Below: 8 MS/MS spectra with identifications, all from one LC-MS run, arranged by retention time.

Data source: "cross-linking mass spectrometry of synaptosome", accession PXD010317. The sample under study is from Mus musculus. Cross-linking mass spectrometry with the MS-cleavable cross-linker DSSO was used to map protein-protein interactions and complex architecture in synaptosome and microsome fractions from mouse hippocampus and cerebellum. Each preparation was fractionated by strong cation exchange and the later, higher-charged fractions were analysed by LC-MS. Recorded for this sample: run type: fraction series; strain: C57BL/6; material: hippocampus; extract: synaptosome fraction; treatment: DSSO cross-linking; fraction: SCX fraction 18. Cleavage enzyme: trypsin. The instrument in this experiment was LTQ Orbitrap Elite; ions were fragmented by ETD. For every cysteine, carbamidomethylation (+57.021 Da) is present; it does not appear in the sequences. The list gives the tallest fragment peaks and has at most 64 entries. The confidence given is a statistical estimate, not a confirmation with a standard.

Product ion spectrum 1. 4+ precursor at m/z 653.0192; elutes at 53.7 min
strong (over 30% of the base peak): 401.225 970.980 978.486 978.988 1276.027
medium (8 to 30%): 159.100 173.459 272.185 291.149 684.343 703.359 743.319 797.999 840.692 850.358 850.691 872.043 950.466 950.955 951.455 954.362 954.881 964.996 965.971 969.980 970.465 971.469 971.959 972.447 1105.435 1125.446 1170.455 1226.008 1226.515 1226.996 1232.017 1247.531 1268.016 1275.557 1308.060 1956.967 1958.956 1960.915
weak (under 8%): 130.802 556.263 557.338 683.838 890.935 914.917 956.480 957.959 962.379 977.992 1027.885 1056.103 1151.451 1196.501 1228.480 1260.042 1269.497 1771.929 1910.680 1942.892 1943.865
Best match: LCNGIQDCM[Oxidation]DGSDEGAHCRELR
Probability: 90%
Not ruled out: nothing close
Bond coverage: 8 of 21
Protein match: Prolow-density lipoprotein receptor-related protein 1 (Lrp1, Q91ZX7)
Ion assignments:
159.100	z1
272.185	z2
291.149	c2
401.225	z3
556.263	z9 2+
557.338	z4
703.359	c6
743.319	z13 2+
954.362	z16 2+
1105.435	c19 2+
1125.446	c9
1226.515	c21 2+

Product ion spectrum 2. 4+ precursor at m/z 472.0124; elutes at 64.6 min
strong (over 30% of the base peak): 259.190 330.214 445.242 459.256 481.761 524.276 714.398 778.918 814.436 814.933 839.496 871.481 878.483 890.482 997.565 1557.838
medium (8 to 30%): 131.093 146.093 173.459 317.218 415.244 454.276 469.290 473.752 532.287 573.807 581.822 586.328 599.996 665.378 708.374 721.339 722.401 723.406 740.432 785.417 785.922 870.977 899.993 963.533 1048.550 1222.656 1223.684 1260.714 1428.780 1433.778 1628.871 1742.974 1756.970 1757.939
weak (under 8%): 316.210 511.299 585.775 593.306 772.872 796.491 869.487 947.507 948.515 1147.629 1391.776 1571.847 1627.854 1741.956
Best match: AGLAEAPLVTGQPGPGHGKK
Probability: 99%
Not ruled out: nothing close
Bond coverage: 12 of 19
Protein match: Phosphatidylinositol 4-phosphate 5-kinase type-1 gamma (Pip5k1c, O70161)
Ion assignments:
131.093	z1
146.093	c2
259.190	z2
316.210	z3
317.218	z3+H
330.214	c4
445.242	z9 2+
454.276	z4+H
459.256	c5
469.290	y4
473.752	z10 2+
511.299	z5+H
524.276	z11 2+
573.807	z12 2+
599.996	z19 3+
714.398	z15 2+
740.432	c8
778.918	z16 2+
785.922	c17 2+
814.436	c18 2+
814.933	c18 2+ iso1
839.496	c9
870.977	z18 2+
871.481	z18 2+ iso1
878.483	c19 2+
890.482	z9+H
947.507	z10+H
948.515	z10+H iso1
997.565	c11
1048.550	z11+H
1147.629	z12+H
1260.714	z13+H
1433.778	c16
1557.838	z16+H
1627.854	c18
1628.871	z17+H
1741.956	z18+H
1756.970	y18

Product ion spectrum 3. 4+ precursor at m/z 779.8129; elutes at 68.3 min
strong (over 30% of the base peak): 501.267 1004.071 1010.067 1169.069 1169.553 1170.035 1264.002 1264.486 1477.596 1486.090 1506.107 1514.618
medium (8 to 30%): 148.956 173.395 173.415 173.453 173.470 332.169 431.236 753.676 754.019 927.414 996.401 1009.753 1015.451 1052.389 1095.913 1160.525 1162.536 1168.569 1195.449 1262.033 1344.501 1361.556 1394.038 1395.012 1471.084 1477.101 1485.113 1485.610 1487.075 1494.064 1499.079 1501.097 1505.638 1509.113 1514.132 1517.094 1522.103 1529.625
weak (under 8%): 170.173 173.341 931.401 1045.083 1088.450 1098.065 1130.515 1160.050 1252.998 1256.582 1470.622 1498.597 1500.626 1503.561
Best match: CQCFSGWEGDRCQCPSASAQHCVNSK
Probability: 90%
Not ruled out: nothing close
Bond coverage: 9 of 25
Protein match: Integrin beta-8 (Itgb8, Q0VBD0)
Ion assignments:
332.169	z3
431.236	z4
927.414	z8
996.401	c25 3+
1052.389	c17 2+
1095.913	c18 2+
1195.449	c20 2+
1252.998	z22 2+
1264.002	c21 2+
1470.622	z25 2+
1494.064	c25 2+

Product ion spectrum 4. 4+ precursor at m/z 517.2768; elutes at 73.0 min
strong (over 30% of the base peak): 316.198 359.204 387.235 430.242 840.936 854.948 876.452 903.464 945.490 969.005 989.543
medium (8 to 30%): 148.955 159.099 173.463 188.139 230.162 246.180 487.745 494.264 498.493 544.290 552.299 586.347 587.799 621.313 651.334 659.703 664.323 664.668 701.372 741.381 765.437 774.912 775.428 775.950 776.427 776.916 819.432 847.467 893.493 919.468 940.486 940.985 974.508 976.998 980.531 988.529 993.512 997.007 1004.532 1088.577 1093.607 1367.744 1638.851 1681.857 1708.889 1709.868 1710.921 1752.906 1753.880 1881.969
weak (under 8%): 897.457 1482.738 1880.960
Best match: VAAGAQIHQSLLCDRAEVK
Probability: 99%
Not ruled out: nothing close
Bond coverage: 13 of 18
Protein match: Translation initiation factor eIF2B subunit epsilon (Eif2b5, Q8CHW4)
Ion assignments:
188.139	c2
230.162	z2
246.180	y2
316.198	c4
359.204	z3
387.235	c5
430.242	z4
487.745	z8 2+
544.290	z9 2+
586.347	z5
587.799	z10 2+
701.372	z6
741.381	c14 2+
765.437	c8
819.432	c15 2+
840.936	z14 2+
854.948	c16 2+
876.452	z15 2+
893.493	c9
919.468	c17 2+
940.486	z17 2+
940.985	z17 2+ iso1
969.005	c18 2+
980.531	c10
1088.577	z9+H
1093.607	c11
1681.857	z14+H
1708.889	c16
1752.906	z15+H
1880.960	z17+H
1881.969	z17+H iso1

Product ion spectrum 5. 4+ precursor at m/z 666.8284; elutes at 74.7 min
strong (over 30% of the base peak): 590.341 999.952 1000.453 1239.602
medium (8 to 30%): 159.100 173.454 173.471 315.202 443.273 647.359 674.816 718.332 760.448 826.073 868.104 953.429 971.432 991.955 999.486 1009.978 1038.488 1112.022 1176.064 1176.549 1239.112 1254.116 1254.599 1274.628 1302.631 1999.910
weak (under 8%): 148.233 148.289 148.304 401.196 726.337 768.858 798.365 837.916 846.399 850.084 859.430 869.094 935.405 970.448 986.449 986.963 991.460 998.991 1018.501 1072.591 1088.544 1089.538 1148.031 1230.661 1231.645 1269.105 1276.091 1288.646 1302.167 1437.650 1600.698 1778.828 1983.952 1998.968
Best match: TARPFGIQSPGTSQIEQSPM[Oxidation]M[Oxidation]GRR
Probability: 90%
Not ruled out: nothing close
Bond coverage: 11 of 23
Protein match: Synaptopodin (Synpo, Q8CC35)
Ion assignments:
159.100	z1
315.202	z2
443.273	c4
590.341	c5
647.359	c6
674.816	z11 2+
718.332	z12 2+
760.448	c7
768.858	z13 2+
826.073	z22 3+
953.429	z17 2+
1009.978	z18 2+
1038.488	z19 2+
1072.591	c10
1112.022	z20 2+
1176.064	c22 2+
1230.661	c12
1254.116	c23 2+
1778.828	z16+H

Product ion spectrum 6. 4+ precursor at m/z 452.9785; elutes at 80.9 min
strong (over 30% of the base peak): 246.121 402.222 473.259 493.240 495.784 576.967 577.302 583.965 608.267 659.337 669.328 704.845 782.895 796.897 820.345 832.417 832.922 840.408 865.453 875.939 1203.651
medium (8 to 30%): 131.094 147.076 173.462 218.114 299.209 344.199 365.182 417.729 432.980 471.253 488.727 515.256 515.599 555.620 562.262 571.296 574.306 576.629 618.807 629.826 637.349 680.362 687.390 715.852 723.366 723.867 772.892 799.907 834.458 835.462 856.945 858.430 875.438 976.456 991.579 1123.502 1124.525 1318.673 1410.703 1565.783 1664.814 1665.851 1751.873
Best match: EAFQDDPRFLTARDK
Probability: 99%
Not ruled out: nothing close
Bond coverage: 13 of 14
Protein match: Cullin-5 (Cul5, Q9D5V5)
Ion assignments:
131.094	z1
147.076	c1
218.114	c2
246.121	z2
344.199	z6 2+
365.182	c3
402.222	z3
417.729	z7 2+
473.259	z4
488.727	c8 2+
493.240	c4
495.784	z8 2+
562.262	c9 2+
574.306	z5
608.267	c5
618.807	c10 2+
659.337	z11 2+
669.328	c11 2+
687.390	z6
704.845	c12 2+
723.366	z12 2+
723.867	z12 2+ iso1
782.895	c13 2+
796.897	z13 2+
820.345	c7
832.417	z14 2+
832.922	z14 2+ iso1
834.458	z7
835.462	z7+H
840.408	c14 2+
976.456	c8
1203.651	z10+H
1318.673	z11+H

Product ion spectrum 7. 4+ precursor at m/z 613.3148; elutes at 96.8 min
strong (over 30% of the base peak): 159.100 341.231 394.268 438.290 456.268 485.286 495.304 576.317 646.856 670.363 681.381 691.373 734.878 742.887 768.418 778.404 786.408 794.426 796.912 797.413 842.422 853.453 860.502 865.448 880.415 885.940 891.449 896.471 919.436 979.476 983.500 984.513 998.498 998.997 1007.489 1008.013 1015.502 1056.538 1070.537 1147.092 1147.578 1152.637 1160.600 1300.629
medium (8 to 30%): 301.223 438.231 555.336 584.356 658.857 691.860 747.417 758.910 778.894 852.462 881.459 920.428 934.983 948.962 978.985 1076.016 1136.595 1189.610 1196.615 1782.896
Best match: GLLHGWSQSSTEEVPRDVVPTR
Probability: 99%
Not ruled out: nothing close
Bond coverage: 13 of 21
Protein match: Sorbin and SH3 domain-containing protein 2 (Sorbs2, Q3UTJ2)
Ion assignments:
159.100	z1
301.223	c3
456.268	z4
495.304	c5
555.336	z5
576.317	z10 2+
670.363	z6
681.381	c6
734.878	z13 2+
768.418	c7
842.422	z15 2+
885.940	z16 2+
891.449	c16 2+
896.471	c8
948.962	c17 2+
978.985	z17 2+
983.500	c9
998.498	c18 2+
998.997	c18 2+ iso1
1007.489	z18 2+
1070.537	c10
1076.016	z19 2+
1147.092	c21 2+
1152.637	z10+H
1300.629	c12

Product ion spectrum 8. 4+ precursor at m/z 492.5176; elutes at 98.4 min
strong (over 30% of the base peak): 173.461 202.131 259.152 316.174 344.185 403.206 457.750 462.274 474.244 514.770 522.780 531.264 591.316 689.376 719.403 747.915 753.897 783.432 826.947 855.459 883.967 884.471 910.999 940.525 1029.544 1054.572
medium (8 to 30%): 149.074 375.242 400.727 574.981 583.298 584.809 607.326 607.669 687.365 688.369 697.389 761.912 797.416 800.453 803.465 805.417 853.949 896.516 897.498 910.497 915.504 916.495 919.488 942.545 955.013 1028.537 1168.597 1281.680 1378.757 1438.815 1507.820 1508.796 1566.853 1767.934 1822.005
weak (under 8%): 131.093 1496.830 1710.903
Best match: MIISELVHNNLRGASGGAK
Probability: 99%
Not ruled out: nothing close
Bond coverage: 17 of 18
Protein match: Adhesion G protein-coupled receptor L1 (Adgrl1, Q80TR1)
Ion assignments:
131.093	z1
149.074	c1
202.131	z2
259.152	z3
316.174	z4
344.185	z8 2+
375.242	c3
400.727	z9 2+
403.206	z5
457.750	z10 2+
462.274	c4
474.244	z6
514.770	z11 2+
531.264	z7
583.298	z12 2+
584.809	c10 2+
591.316	c5
687.365	z8
688.369	z8+H
689.376	z14 2+
719.403	c12 2+
747.915	c13 2+
753.897	z15 2+
783.432	c14 2+
797.416	z16 2+
800.453	z9
803.465	c7
826.947	c15 2+
853.949	z17 2+
855.459	c16 2+
883.967	c17 2+
884.471	c17 2+ iso1
910.497	z18 2+
910.999	z18 2+ iso1
915.504	z10+H
919.488	c18 2+
940.525	c8
1028.537	z11
1029.544	z11+H
1054.572	c9
1378.757	z14+H